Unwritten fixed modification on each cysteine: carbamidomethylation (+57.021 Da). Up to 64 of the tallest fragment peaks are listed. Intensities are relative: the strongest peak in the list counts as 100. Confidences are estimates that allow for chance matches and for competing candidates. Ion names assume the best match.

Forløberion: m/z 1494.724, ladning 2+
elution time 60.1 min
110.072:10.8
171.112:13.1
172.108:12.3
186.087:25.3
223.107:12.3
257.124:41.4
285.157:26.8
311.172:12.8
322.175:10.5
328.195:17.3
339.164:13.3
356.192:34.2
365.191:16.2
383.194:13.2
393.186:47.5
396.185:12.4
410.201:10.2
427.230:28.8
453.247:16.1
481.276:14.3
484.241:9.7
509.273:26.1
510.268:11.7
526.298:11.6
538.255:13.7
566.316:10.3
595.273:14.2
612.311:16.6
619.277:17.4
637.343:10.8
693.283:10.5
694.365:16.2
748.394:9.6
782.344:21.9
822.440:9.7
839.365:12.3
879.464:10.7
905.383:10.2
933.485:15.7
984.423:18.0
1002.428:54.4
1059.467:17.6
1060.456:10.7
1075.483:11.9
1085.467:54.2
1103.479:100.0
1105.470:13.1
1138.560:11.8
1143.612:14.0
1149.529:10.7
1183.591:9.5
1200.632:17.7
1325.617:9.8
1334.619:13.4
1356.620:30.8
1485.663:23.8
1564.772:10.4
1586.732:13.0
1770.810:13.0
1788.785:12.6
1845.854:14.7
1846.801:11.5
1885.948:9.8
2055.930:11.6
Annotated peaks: H immonium 110.072, a2 171.112, GQ internal 186.087, y2 223.107, ANA internal 257.124, NAV internal 285.157, y3 322.175, LGQG internal 356.192, a4 365.191, PGVE internal 383.194, b4 393.186, PLGQG internal 453.247, PGVET internal 484.241, b6 619.277, y8 748.394, b7 782.344, b8 839.365, y10 933.485, b9-18 984.423, b9 1002.428, a10 1075.483, b10-18 1085.467, b10 1103.479, y12 1143.612, b23^2 1149.529, y13-17 1183.591, y13 1200.632, b27-17^2 1325.617, b13 1356.620, b14 1485.663, b15 1586.732, b17-18 1770.810, b17 1788.785, y20 1885.948, b20 2055.930
Match: TPGHPEYGYTPGVETTTGPLGQGIANAVGF
Confidence: 99%
PTMs: none; Backbone bonds with an ion: 16 of 29; Peptide ends: one end was not made by the enzyme

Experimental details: Peptides were produced with trypsin as the protease. Acquisition details: instrument Q Exactive, fragmentation HCD.